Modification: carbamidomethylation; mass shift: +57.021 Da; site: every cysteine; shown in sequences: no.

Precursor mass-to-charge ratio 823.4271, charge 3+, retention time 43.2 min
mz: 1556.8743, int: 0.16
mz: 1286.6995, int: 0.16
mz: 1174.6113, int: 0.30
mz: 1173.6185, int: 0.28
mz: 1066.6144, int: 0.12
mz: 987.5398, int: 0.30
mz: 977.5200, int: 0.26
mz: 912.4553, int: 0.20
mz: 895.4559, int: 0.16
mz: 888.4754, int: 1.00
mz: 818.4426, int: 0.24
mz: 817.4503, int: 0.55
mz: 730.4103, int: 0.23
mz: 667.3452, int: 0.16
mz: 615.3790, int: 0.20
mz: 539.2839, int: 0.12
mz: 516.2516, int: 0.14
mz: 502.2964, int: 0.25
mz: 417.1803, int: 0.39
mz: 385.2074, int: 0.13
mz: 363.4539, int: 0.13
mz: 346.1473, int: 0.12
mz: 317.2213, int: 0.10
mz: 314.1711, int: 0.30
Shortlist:
1. VDVMAPEAVAAQIDAVASDIGAGAVK, 90%
Modifications: none | Theoretical neutral mass: 2467.2628 Da | Precursor mass error: -1.4 ppm | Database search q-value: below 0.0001 | Protein match: hydroxymethylpyrimidine kinase (thiD, Q1DA15) | Residues: 59-84 | Measured neutral mass: 2467.259 Da | Order not fixed by the main ion series: V1-V3, M4-A5, P6-V9, A10-Q12, D14-A15, G21-G23, A24-K26
Peak assignments: 317.2213 -> y3; 502.2964 -> y6; 615.3790 -> y7; 730.4103 -> y8; 817.4503 -> y9; 888.4754 -> y10; 987.5398 -> y11; 1173.6185 -> y13; 1286.6995 -> y14; 314.1711 -> b3; 516.2516 -> b5; 912.4553 -> b9; 417.1803 -> internal-DVMA; 539.2839 -> internal-PEAVAA

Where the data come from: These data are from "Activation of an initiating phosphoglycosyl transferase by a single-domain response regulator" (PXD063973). Taxon: Myxococcus xanthus DK 1622. Proteins were cut into peptides with trypsin. Tandem mass spectra were obtained on Orbitrap Exploris 480 by means of HCD fragmentation.